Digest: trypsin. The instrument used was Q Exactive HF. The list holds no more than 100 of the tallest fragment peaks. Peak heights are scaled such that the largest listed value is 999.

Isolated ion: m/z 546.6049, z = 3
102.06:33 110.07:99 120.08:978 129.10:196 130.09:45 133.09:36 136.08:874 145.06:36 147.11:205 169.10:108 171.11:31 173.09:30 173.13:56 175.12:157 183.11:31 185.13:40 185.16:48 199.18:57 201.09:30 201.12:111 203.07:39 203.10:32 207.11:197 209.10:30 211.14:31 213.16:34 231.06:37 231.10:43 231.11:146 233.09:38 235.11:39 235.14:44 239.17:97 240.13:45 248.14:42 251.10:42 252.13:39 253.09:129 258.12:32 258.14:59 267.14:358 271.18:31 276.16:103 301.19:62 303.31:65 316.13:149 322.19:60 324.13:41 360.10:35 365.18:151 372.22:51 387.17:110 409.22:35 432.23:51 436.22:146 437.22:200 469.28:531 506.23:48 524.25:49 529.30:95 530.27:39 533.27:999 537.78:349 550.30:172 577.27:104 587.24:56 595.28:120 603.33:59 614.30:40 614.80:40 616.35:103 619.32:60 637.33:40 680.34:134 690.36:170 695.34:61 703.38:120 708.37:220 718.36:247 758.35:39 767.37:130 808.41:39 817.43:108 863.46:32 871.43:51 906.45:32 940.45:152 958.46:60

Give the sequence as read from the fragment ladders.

Neutral precursor mass: 1636.793 Da, from m/z 546.6049 at charge 3+.

y series, C-terminal residue first, counted from water plus a proton (19.018):
y1 147.11: +128.09 = K
y3 365.18: +218.07 = possibly A + M(+15.99), or M + S
y4 436.22: +71.04 = A
y5 533.27: +97.05 = P
y6 680.34: +147.07 = F
y7 767.37: +87.03 = S
From the last y ion up to MH+: 870.43 = an open gap

From the N-terminus, the b series, with one proton (1.007) as its origin:
b2 185.13: +184.12 = possibly A + L/I
b3 322.19: +137.06 = H
b4 437.22: +115.03 = D
b5 550.30: +113.08 = L/I
b6 637.33: +87.03 = S
b7 708.37: +71.04 = A
b8 871.43: +163.06 = Y
b9 958.46: +87.03 = S

Together the steps give {184.12}HDLSAYSFPA{218.07}K, with each open stretch written as its mass. Mass does not tell L from I, so L stands for either.

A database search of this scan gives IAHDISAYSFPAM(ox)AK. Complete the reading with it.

The gap of 184.12 is IA, calculated 184.121.
The gap of 218.07 is M(ox)A, calculated 218.073.
The whole peptide comes to 1636.792 Da, against 1636.793 measured.

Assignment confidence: almost certain
Fragment matches:
110.07 imm. H
120.08 imm. F
129.10 y1-H2O+
130.09 y1-NH3+
136.08 imm. Y
147.11 y1+
169.10 internal PA
185.13 b2+
201.12 y2-NH3+
207.11 internal AY-CO
209.10 internal AH
233.09 internal YS-H2O
235.11 internal AY
235.14 y5-CH4SO++
251.10 internal YS
253.09 internal HD
267.14 y5++
301.19 y3-CH4SO+
316.13 internal PAM(ox)
322.19 b3+
324.13 internal AHD
365.18 y3+
372.22 y4-CH4SO+
387.17 internal PAM(ox)A
409.22 a4+
436.22 y4+
437.22 b4+
469.28 y5-CH4SO+
533.27 y5+
550.30 b5+
616.35 y6-CH4SO+
619.32 b6-H2O+
637.33 b6+
680.34 y6+
690.36 b7-H2O+
703.38 y7-CH4SO+
708.37 b7+
767.37 y7+
871.43 b8+
940.45 b9-H2O+
958.46 b9+